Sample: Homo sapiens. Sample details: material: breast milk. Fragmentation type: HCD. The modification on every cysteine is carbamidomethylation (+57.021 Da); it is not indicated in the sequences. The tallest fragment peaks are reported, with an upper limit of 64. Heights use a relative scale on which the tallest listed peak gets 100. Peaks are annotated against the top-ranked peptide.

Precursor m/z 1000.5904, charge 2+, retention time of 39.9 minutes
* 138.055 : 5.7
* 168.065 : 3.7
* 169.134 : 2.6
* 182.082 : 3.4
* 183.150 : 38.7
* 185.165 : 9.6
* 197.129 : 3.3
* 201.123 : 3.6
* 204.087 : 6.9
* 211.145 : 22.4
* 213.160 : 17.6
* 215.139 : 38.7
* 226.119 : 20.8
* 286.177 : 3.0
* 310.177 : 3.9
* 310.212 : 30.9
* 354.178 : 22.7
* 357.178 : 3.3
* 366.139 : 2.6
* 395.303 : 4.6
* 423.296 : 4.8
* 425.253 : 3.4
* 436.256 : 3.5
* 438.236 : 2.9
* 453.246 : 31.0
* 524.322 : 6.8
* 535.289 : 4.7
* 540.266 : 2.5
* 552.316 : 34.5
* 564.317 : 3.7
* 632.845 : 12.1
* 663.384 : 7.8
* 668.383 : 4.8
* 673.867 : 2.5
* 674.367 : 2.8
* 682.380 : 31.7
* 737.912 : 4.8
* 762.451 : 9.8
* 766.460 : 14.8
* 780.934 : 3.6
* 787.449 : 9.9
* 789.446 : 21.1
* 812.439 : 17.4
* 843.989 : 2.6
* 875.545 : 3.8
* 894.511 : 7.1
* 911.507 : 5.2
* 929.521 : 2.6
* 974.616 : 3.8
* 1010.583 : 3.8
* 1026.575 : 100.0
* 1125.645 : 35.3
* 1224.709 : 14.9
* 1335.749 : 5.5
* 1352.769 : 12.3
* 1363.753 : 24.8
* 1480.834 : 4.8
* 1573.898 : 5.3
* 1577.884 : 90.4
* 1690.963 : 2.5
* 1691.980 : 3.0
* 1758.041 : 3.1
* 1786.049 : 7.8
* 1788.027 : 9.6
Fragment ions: int LP-CO = 183.150, a2 = 185.165, y2-H2O = 197.129, int LP = 211.145, b2 = 213.160, y2 = 215.139, int PQ = 226.119, b3 = 310.212, int PQQ = 354.178, a4 = 395.303, b4 = 423.296, int PIPQ = 436.256, int PQQV = 453.246, y5-NH3 = 524.322, int PQQVV = 552.316, int PIPQQ = 564.317, int PIPQQV = 663.384, y12-NH3²⁺ = 668.383, y7 = 766.460, y14-NH3²⁺ = 780.934, y14²⁺ = 789.446, b15²⁺ = 843.989, b8 = 875.545, y16²⁺ = 894.511, y8 = 929.521, b9 = 974.616, y9 = 1026.575, y10 = 1125.645, y11 = 1224.709, y12-NH3 = 1335.749, y12 = 1352.769, y13 = 1480.834, y14 = 1577.884, y15 = 1690.963, y15 M+1 = 1691.980, a16 = 1758.041, b16 = 1786.049, y16 = 1788.027
Plausible peptides:
1. VLPIPQQVVPYPQRAVPV | high
PTMs: none
Formula: C95H154N24O23
Mass error: +2.2 ppm
Share of listed intensity explained: 78%
Cleavages seen: 12 of 17
Source protein: Beta-casein (CSN2, P05814)
Protein positions: 176-193
Order taken from the database: V1-L2, P12-A15, P17-V18